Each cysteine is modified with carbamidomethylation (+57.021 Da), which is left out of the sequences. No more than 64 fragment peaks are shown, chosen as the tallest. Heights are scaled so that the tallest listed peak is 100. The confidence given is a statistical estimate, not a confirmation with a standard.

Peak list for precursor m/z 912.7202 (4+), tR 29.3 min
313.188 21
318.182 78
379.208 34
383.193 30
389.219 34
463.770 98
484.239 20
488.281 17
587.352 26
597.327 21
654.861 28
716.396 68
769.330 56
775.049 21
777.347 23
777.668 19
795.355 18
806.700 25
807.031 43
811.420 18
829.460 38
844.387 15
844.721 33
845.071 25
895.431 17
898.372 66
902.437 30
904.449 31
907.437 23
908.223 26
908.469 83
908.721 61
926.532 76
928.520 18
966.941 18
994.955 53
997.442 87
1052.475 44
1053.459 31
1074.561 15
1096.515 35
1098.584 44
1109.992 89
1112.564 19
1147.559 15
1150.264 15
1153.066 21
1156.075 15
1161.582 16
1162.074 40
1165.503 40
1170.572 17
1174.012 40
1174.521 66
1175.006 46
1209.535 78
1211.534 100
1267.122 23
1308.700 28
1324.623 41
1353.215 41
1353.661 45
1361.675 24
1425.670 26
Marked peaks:
488.281 → y4
587.352 → y5
716.396 → y6
926.532 → y8
463.770 → y8(2+)
1098.584 → y10
1308.700 → y12
654.861 → y12(2+)
1112.564 → y21(2+)
1156.075 → y22(2+)
1150.264 → y33(3+)
313.188 → b3
908.469 → b17(2+)
1170.572 → b23(2+)
1361.675 → b27(2+)
597.327 → y11-H2O(2+)
1147.559 → y22-NH3(2+)
1161.582 → b23-H2O(2+)
1162.074 → b23-NH3(2+)
1267.122 → b25-NH3(2+)
908.223 → precursor-H2O(4+)
383.193 → internal-PIGD
Ranked matches:
* QALDSAGLKPEQVSYVEAHGTGTPIGDPIEVEALR | 0.90
Modifications: none; Error: +1.0 ppm; Matched intensity: 31%; Bond coverage: 11 of 34; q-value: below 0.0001; Protein: Polyketide synthase (MXAN_4527, Q1D3S8); Order not fixed by the main ion series: Q1-A2, D4-V13, Y15-E17, A18-T23, P24-I25, G26-D27, P28-I29, E32-R35
Likely interfering peptide: GLETTLDVVEGM(+15.99)QFDR (2+), giving y6 769.330, y7 898.372, y8 997.442, y9 1096.515, y10 1211.534, y11 1324.623, y12 1425.670

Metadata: Organism(s): Myxococcus xanthus DK 1622. Sample details: strain: DK1622 background; material: cells. Enzyme: trypsin. Data were collected with HCD fragmentation on Orbitrap Exploris 480.